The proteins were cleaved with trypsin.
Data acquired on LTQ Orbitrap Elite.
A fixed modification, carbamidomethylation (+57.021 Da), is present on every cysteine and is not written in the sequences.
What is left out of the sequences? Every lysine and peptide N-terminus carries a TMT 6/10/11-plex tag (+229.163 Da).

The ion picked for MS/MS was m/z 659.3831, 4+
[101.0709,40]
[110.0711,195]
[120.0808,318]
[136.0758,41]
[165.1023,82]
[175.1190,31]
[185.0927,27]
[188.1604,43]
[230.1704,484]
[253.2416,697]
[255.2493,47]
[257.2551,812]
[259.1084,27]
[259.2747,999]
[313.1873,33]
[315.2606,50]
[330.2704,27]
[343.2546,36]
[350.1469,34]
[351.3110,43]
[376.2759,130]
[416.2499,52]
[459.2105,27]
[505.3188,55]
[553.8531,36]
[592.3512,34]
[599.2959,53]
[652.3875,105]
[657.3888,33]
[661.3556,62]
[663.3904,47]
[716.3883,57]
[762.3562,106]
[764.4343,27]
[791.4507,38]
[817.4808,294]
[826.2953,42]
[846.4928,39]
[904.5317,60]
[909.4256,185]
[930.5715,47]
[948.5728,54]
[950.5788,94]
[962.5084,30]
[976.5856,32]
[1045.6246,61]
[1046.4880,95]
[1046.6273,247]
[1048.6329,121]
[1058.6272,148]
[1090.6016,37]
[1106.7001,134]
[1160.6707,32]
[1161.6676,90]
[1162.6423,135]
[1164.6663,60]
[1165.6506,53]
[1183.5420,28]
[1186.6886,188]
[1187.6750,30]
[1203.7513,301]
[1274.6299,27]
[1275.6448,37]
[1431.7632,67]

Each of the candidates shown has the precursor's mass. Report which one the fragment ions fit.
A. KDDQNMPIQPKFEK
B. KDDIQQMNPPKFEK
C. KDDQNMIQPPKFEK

B, namely KDDIQQMNPPKFEK. The matched b and y ions number 6 for A, 12 for B and 9 for C.

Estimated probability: 99%
Assigned peaks: imm(Q) = 101.0709, imm(F) = 120.0808, cleaved tag = 230.1704, y1 = 376.2759, y2 = 505.3188, y5^2 = 553.8531, y3 = 652.3875, b8^2 = 716.3883, b3 = 817.4808, b4 = 930.5715, b5 = 1058.6272, y5 = 1106.7001, b6 = 1186.6886, y6 = 1203.7513, b8 = 1431.7632